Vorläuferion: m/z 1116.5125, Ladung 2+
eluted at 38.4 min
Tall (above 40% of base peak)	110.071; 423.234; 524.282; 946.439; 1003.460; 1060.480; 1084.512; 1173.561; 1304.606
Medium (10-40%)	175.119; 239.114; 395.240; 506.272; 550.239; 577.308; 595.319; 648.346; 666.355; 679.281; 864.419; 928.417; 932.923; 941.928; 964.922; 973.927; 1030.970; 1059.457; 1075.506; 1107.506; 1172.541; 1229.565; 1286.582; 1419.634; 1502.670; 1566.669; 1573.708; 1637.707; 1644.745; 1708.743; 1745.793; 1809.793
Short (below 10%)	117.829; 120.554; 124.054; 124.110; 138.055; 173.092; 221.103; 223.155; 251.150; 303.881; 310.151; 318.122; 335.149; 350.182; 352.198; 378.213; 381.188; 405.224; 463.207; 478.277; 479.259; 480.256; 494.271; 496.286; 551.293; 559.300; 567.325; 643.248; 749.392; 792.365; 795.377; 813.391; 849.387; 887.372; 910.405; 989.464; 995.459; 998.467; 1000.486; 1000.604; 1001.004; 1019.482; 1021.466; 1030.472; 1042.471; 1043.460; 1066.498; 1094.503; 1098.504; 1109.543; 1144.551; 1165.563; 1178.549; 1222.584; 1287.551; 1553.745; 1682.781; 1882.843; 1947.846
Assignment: TAIHTAAM[+15.9949]DMLGGPGIESQC[+57.0215]R
Chance of being right: 99%
Other contenders: none
Theoretical neutral mass: 2231.0133 Da; Precursor error: -1.3 ppm; Explained intensity: 90%; Protein match: Hydroxysteroid dehydrogenase-like protein 2 (HSDL2, Q6YN16); Protein positions: 199-219; Taxon: Homo sapiens; Measured neutral mass: 2231.010 Da; Residues the ladder does not order: T1-A2
Interpreted peaks: H immonium at 110.07, b_2 at 173.09, y_1 at 175.12, internal HT-H2O at 221.10, internal IH-CO at 223.16, internal HT at 239.11, internal IH at 251.15, internal HTA at 310.15, y_2-NH3 at 318.12, y_2 at 335.15, internal IHT at 352.20, internal HTAA at 381.19, a_4 at 395.24, b_4-H2O at 405.22, b_4 at 423.23, y_3 at 463.21, a_5 at 496.29, b_5-H2O at 506.27, b_5 at 524.28, y_4 at 550.24, a_6 at 567.33, b_6-H2O at 577.31, b_6 at 595.32, b_7-H2O at 648.35, b_7 at 666.36, y_5 at 679.28, b_8-CH4SO at 749.39, y_6 at 792.37, b_8-H2O at 795.38, b_8 at 813.39, y_7 at 849.39, b_9-CH4SO at 864.42, b_9-H2O at 910.41, b_9 at 928.42, y_18-CH4SO++ at 941.93, y_8 at 946.44, y_18-H2O++ at 964.92, y_18++ at 973.93, b_10-CH4SO at 995.46, y_19-CH4SO++ at 998.47, y_9 at 1003.46, y_19-H2O++ at 1021.47, y_19++ at 1030.47, y_19++ isotope at 1030.97, y_10-H2O at 1042.47, y_10-NH3 at 1043.46, b_10 at 1059.46, y_10 at 1060.48, parent-CH4SO++ at 1084.51, parent-H2O++ at 1107.51, a_11 at 1144.55, b_12-CH4SO at 1165.56, b_11 at 1172.54, y_11 at 1173.56, b_13-CH4SO at 1222.58, b_12 at 1229.57, b_13 at 1286.58, y_12 at 1304.61, y_13 at 1419.63, y_14-CH4SO at 1502.67, b_16 at 1553.75, y_14 at 1566.67, y_15-CH4SO at 1573.71, y_15 at 1637.71, y_16-CH4SO at 1644.75, b_17 at 1682.78, y_16 at 1708.74, y_17-CH4SO at 1745.79, y_17 at 1809.79, y_18-CH4SO at 1882.84

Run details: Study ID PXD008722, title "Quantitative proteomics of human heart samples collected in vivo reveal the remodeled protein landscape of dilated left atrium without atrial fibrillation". The sample was taken from Homo sapiens. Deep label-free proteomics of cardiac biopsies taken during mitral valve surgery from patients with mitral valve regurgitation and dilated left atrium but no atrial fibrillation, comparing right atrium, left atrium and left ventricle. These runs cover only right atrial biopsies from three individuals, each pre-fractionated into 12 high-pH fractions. The sample: material: right atrium biopsy; clinical group: mitral valve regurgitation; fraction: 1. Proteins were cut into peptides with trypsin. Mass spectrometer Q Exactive, fragmentation HCD.